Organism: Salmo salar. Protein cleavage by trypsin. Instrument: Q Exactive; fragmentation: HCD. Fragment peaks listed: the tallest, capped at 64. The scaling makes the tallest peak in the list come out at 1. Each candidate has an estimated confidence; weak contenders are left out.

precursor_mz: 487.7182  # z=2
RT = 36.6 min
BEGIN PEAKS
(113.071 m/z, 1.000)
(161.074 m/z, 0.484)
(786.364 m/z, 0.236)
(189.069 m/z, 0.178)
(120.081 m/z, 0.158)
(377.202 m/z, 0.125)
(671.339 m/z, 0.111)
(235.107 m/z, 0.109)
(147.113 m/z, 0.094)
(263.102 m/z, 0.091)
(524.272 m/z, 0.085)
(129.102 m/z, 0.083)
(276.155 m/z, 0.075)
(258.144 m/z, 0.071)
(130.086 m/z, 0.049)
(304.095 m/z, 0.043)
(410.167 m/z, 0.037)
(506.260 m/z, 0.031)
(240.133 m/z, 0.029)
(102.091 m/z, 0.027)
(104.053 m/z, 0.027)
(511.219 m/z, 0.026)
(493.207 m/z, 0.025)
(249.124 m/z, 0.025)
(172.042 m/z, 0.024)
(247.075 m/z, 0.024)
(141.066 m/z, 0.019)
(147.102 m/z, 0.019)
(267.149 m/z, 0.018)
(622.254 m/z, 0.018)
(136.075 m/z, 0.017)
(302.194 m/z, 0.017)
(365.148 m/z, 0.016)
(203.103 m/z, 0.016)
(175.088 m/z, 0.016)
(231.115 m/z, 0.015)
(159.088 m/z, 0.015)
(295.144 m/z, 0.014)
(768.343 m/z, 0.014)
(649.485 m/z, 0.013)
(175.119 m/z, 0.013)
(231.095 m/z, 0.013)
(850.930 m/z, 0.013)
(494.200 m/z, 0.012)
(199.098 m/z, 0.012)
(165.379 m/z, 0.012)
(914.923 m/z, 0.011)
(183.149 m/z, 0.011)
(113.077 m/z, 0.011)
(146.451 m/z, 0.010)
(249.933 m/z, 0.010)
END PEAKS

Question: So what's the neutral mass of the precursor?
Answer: 973.422 Da, the result of (m/z minus 1.00728) times 2.

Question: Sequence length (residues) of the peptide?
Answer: 8 amino acid residues.

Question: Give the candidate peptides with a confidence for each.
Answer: GMDFFTEK
Probability: 99%

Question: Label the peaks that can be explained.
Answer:
a2 161.074
y6 786.364
b2 189.069
imm F 120.081
y3 377.202
y5 671.339
internal DF-CO 235.107
y1 147.113
internal DF 263.102
y4 524.272
y1-H2O 129.102
y2 276.155
y2-H2O 258.144
y1-NH3 130.086
b3 304.095
internal DFF 410.167
y4-H2O 506.260
imm M 104.053
internal DFFT 511.219
internal FT 249.124
internal MD 247.075
internal FF-CO 267.149
internal TE-CO 203.103
internal FT-H2O 231.115
internal FF 295.144
internal TE 231.095